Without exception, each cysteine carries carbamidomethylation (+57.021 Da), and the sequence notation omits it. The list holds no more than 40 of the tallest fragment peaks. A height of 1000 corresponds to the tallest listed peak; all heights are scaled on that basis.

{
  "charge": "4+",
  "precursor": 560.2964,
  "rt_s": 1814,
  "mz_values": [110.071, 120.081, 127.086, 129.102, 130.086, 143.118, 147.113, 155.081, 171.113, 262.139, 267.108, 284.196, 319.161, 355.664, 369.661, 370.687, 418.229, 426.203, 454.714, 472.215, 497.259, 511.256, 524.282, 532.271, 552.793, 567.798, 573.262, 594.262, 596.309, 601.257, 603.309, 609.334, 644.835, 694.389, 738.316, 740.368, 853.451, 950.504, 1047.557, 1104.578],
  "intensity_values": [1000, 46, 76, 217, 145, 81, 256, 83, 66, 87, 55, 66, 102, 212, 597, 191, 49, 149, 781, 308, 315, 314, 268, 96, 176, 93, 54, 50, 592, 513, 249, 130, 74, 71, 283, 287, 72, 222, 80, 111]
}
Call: RAEDEHLGILGPPIHANVGDK
Reliability: 0.99
Formula: C97H156N30O31 | Monoisotopic mass: 2237.1553 Da | Precursor error: +0.5 ppm | Share of listed intensity explained: 93% | Backbone bonds with an ion: 17 of 20 | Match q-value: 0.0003 | Protein match: Ceruloplasmin (Cp, Q61147) | Position in protein: 794-814 | Protein's organism: Mus musculus | Precursor neutral mass: 2237.156 Da
Assigned peaks: immonium H = 110.071; b8^2 = 454.714; b6^2 = 369.661; b11^2 = 596.309; b5 = 601.257; b9^2 = 511.256; b4 = 472.215; y7 = 740.368; b6 = 738.316; y10^2 = 524.282; y1 = 147.113; y6 = 603.309; y9 = 950.504; y1-18 = 129.102; y7^2 = 370.687; y11^2 = 552.793; b7^2 = 426.203; y1-17 = 130.086; y12^2 = 609.334; y11 = 1104.578; y3 = 319.161; y5 = 532.271; b10^2 = 567.798; y2 = 262.139; internal GP = 155.081; internal LG-28 = 143.118; y10 = 1047.557; internal GP-28 = 127.086; b12^2 = 644.835; y8 = 853.451; y14^2 = 694.389; internal LG = 171.113; internal LGI = 284.196; internal EH = 267.108; a5 = 573.262; y4 = 418.229

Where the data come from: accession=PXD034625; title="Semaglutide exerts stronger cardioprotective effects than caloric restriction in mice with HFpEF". Biological source: Mus musculus. Recorded for this sample: material: blood plasma. The peptides come from proteins digested with trypsin. The spectra were recorded with HCD fragmentation.